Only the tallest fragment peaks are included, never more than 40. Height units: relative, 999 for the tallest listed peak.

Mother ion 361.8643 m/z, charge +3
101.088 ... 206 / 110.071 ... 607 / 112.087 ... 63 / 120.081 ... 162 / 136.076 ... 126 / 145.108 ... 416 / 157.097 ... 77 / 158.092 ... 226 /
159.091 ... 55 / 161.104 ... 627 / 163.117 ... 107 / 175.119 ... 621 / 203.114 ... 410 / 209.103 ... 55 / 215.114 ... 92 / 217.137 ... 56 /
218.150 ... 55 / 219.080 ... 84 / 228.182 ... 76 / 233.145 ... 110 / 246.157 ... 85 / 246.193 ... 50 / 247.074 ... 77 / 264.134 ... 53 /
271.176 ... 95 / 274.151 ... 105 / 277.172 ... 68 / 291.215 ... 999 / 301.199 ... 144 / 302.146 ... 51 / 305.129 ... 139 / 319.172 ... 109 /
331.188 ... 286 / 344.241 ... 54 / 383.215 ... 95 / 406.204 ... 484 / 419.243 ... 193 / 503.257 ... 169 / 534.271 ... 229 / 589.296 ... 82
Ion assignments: 175.119 [y1]; 319.172 [y3]; 406.204 [y4]; 503.257 [y5]; 331.188 [b1]; 383.215 [b5^2+]; 158.092 [y1-NH3]; 215.114 [y2-NH3]; 302.146 [y3-NH3]; 110.071 [H immonium]; 112.087 [R-NH3 immonium]; 159.091 [W immonium]; 145.108 [tag ion]
Peptide: [+144.1021]-WIHPSSGR
ID confidence: almost certain, 99%
Chemical formula: C46[13C]3H74N15[15N]O12 | Calculated monoisotopic mass: 1082.5743 Da | Precursor error: -3.0 ppm | Protein: Adenylate kinase 4, mitochondrial (Ak4, Q9WUR9) | Location: 127-134 | Measured neutral mass: 1082.571 Da | Residues whose order the peaks leave open: I2-H3, S6-G7

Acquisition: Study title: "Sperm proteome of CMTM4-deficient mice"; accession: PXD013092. This sample is of Mus musculus origin. Experimental condition: material: sperm; itraq mix: Cmtm4 knockout and wild type. Cleaved with trypsin. Mass spectrometer used: Q Exactive.